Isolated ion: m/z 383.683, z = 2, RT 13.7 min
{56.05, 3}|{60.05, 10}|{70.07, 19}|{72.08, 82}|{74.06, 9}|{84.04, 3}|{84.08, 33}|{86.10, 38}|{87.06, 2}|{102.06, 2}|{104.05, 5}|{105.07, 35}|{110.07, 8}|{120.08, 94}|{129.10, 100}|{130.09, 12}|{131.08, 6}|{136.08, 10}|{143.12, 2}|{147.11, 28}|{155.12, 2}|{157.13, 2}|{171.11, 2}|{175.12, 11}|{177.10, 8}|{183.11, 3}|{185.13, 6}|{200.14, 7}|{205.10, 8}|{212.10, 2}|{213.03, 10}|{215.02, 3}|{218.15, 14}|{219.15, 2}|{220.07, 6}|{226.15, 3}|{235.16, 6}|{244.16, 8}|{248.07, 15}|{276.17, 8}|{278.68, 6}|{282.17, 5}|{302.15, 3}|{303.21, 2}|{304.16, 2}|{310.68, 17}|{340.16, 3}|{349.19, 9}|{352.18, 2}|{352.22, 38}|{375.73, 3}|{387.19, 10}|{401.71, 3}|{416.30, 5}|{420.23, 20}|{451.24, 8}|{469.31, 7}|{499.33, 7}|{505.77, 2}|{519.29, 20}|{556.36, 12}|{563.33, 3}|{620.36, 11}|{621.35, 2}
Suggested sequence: SC(cam)VAMAK
Est. probability: 0.99
PTMs: carbamidomethylation on C2 | Molecular formula: C30H55N9O10S2 | Cleavages seen: 6 of 6 | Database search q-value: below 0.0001 | Neutral mass: 765.351 Da | Order not fixed by the main ion series: none
Peak labels:
- a1, 60.05
- Imm-V, 72.08
- Imm-K-NH3, 84.08
- Imm-M, 104.05
- y1-H2O, 129.10
- y1-NH3, 130.09
- y1, 147.11
- y2-H2O, 200.14
- y2, 218.15
- y2 isotope, 219.15
- a2, 220.07
- b2, 248.07
- int(VAM), 302.15
- y6^2+, 340.16
- y3, 349.19
- y4, 420.23
- y5, 519.29

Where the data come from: This sample is of Nasonia vitripennis origin. Proteolysis: trypsin. The data come from Q Exactive HF.